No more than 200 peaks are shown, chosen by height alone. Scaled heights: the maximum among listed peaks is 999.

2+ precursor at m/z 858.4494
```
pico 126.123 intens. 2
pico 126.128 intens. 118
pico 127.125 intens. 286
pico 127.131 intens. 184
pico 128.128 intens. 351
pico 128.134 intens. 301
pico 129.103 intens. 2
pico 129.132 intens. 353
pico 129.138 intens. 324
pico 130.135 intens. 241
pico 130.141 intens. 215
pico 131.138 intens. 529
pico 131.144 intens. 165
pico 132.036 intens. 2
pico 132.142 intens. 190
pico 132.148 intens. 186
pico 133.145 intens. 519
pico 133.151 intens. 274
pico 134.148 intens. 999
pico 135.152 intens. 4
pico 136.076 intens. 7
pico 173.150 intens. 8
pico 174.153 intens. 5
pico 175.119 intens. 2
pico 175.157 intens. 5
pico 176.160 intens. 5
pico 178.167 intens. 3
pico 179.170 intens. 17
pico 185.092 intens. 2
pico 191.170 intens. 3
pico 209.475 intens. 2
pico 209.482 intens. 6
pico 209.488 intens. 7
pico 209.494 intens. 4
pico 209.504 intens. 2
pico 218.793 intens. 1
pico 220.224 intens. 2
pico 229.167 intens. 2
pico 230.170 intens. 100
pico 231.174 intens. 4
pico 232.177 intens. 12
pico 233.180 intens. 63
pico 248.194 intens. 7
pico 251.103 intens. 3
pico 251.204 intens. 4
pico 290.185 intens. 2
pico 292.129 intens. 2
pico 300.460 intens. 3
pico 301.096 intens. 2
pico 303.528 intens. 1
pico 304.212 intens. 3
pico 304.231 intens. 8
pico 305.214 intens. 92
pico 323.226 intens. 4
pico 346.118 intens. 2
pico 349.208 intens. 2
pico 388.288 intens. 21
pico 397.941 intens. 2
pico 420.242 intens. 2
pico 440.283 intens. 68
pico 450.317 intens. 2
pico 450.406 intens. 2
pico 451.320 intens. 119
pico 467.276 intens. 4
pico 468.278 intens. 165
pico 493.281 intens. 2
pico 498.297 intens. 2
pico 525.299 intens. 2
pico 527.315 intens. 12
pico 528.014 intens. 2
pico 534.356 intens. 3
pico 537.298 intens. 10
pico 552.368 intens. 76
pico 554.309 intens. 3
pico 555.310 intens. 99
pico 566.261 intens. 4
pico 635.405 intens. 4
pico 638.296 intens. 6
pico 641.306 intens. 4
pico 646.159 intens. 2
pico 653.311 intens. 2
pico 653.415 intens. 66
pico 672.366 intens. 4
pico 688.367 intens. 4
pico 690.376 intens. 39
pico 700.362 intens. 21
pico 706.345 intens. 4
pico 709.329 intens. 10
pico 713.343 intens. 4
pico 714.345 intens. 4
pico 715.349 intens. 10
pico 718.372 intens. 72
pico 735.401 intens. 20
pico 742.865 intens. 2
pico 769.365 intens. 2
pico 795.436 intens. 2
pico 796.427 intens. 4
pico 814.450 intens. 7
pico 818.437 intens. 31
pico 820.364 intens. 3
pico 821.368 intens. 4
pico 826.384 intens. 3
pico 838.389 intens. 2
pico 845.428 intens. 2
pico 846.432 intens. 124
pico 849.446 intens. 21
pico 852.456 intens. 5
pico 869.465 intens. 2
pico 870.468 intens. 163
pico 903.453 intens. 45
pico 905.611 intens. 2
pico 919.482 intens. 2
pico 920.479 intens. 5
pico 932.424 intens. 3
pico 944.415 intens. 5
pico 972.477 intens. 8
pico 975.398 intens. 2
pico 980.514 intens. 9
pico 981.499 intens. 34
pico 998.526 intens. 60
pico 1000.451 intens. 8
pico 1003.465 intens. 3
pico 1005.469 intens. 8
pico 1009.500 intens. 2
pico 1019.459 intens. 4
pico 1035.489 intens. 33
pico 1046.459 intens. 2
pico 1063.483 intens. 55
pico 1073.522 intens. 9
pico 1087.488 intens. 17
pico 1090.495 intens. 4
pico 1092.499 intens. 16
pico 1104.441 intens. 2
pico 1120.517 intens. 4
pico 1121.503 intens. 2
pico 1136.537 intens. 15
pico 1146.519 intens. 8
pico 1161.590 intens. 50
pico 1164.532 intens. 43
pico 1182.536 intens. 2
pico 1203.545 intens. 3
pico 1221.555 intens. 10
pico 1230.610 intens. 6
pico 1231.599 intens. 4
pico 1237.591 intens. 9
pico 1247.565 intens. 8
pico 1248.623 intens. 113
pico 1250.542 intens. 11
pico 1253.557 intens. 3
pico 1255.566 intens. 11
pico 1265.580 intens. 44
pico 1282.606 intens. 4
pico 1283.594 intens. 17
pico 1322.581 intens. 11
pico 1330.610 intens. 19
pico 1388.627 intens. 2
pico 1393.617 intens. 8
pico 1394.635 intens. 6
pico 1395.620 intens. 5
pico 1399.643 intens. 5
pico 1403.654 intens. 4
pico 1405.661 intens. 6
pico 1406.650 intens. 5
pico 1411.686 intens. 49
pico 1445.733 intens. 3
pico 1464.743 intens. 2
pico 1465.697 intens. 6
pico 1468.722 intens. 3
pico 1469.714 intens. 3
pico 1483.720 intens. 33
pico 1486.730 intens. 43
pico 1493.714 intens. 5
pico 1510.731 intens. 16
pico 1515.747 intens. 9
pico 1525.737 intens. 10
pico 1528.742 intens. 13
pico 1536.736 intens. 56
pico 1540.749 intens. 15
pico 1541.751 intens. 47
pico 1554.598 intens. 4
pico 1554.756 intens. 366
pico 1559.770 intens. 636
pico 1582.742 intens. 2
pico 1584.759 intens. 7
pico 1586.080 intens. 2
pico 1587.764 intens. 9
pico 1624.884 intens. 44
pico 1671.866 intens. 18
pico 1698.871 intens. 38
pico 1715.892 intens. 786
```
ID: (tmtpro)-YSYQGC(cam)TTK(tmtpro) (prob. 99%)
Molecular formula: C63[13C]14H120N14[15N]4O23S
Calculated monoisotopic mass: 1714.8846 Da
Precursor error: -0.2 ppm
Share of listed intensity explained: 78%
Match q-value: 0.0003
Organism: Python bivittatus
Fragment assignments: 451.320 [y1+] | 552.368 [y2+] | 653.415 [y3+] | 870.468 [y5+] | 998.526 [y6+] | 1161.590 [y7+] | 1248.623 [y8+] | 468.278 [b1+] | 555.310 [b2+] | 718.372 [b3+] | 846.432 [b4+] | 903.453 [b5+] | 1063.483 [b6+] | 1164.532 [b7+] | 1265.580 [b8+] | 534.356 [y2-H2O+] | 635.405 [y3-H2O+] | 795.436 [y4-H2O+] | 796.427 [y4-NH3+] | 852.456 [y5-H2O+] | 980.514 [y6-H2O+] | 981.499 [y6-NH3+] | 1230.610 [y8-H2O+] | 537.298 [b2-H2O+] | 700.362 [b3-H2O+] | 1046.459 [b6-NH3+] | 1146.519 [b7-H2O+] | 1247.565 [b8-H2O+] | 440.283 [a1+] | 527.315 [a2+] | 690.376 [a3+] | 818.437 [a4+] | 1035.489 [a6+] | 1136.537 [a7+] | 1237.591 [a8+] | 849.446 [precursor-H2O++] | 1715.892 [precursor+] | 346.118 [int. QGC(cam)] | 136.076 [imm. Y] | 305.214 [tag ion] | 126.123 [reporter] | 126.128 [reporter] | 127.125 [reporter] | 127.131 [reporter] | 128.128 [reporter] | 128.134 [reporter] | 129.132 [reporter] | 129.138 [reporter] | 130.135 [reporter] | 130.141 [reporter] | 131.138 [reporter] | 131.144 [reporter] | 132.142 [reporter] | 132.148 [reporter] | 133.145 [reporter] | 133.151 [reporter] | 134.148 [reporter] | 135.152 [reporter]

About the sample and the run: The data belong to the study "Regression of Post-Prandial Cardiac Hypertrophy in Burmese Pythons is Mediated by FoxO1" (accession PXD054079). This one is from Python bivittatus. Sample details: material: heart ventricle tissue; mixed: pooled feeding timepoints (TMT multiplex). enzyme=trypsin. MS used: Q Exactive HF-X. The peak lists were processed by MaxQuant, which moves fragments of known charge to their 1+ m/z.